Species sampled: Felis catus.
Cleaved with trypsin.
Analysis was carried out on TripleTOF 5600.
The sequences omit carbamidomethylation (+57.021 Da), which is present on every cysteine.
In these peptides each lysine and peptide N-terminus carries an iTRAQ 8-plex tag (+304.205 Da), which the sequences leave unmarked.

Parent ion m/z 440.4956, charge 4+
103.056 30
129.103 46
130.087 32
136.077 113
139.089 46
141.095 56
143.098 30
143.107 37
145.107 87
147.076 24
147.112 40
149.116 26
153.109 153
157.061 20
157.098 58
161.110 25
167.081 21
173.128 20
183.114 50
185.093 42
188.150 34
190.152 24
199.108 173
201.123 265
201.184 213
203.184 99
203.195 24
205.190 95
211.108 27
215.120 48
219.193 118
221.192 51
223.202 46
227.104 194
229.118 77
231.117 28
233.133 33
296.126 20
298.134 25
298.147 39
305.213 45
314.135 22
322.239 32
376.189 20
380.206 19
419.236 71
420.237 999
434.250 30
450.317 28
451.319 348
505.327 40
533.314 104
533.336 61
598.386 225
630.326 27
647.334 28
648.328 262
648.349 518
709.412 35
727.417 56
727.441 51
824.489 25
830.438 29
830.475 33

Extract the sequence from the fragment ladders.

Precursor record: m/z 440.4956 | charge 4+ | neutral mass 1757.953 Da.

The y series goes from the C-terminus, and its starting value is water plus a proton (19.018):
y1 451.319: +432.301 = K(+304.21)
y2 598.386: +147.067 = F
y3 727.417: +129.031 = E
y4 824.489: +97.072 = P
Last y -> MH+ (whole peptide): 934.47 = an open gap

We read the b series from the N-terminus, starting from a proton (1.007):
b1 420.237: +419.230 = D with the terminal +304.21
b2 533.314: +113.077 = L/I
b3 648.349: +115.035 = D

b 648.349 plus y 824.489 differs from the neutral mass plus two protons by 287.13 = a gap that could be M + R, or T + W

What the steps support is DLD{287.13}PEFK; they leave the rest open. Any L could be I.

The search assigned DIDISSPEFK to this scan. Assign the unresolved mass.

The gap of 287.13 is ISS, calculated 287.148.
The peptide's calculated mass is 1757.966 Da.

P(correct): 99%
Labelled peaks:
157.098 internal-SP-CO
167.081 internal-SP-H2O
173.128 internal-IS-CO
183.114 internal-IS-H2O
185.093 internal-SP
199.108 internal-PE-CO
201.123 internal-IS
227.104 internal-PE
229.118 internal-ID
296.126 internal-SPE-H2O
305.213 intact tag
314.135 internal-SPE
420.237 b1
451.319 y1
505.327 a2
533.314 b2
598.386 y2
648.349 b3
709.412 y3-H2O
727.417 y3
824.489 y4